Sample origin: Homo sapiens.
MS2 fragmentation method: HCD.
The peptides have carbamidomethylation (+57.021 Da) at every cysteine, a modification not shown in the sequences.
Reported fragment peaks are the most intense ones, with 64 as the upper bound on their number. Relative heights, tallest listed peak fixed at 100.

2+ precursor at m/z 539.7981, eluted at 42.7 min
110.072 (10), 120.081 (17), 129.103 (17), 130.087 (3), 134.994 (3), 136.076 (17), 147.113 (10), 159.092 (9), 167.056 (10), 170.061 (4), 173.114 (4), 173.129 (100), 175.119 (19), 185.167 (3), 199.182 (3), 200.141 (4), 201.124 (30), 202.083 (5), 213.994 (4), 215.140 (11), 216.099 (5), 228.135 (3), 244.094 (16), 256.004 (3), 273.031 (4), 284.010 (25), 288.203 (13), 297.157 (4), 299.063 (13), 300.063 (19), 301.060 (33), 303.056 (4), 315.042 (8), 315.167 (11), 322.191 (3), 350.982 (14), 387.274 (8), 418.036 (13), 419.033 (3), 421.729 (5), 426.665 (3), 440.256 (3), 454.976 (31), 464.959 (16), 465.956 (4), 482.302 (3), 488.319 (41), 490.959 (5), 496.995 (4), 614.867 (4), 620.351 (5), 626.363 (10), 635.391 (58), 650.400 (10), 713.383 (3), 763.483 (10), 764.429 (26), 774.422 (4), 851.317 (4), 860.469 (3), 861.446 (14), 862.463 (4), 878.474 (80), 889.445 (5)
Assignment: SLNEFTVIR
ID confidence: near certain
Modified residues: none
Theoretical neutral mass: 1077.5819 Da
Matched intensity: 54%
Bonds covered: 7 of 8
Taxon: Homo sapiens
Neutral mass: 1077.582 Da
Order taken from the database: S1-L2
Fragment assignments:
m/z 173.129: a2
m/z 878.474: y7
m/z 635.391: y5
m/z 488.319: y4
m/z 201.124: b2
m/z 764.429: y6
m/z 175.119: y1
m/z 120.081: immonium F
m/z 244.094: internal-NE
m/z 861.446: y7-NH3
m/z 288.203: y2
m/z 315.167: b3
m/z 387.274: y3
m/z 216.099: internal-NE-CO
m/z 297.157: b3-H2O
m/z 200.141: internal-LN-CO
m/z 860.469: y7-H2O
m/z 228.135: internal-LN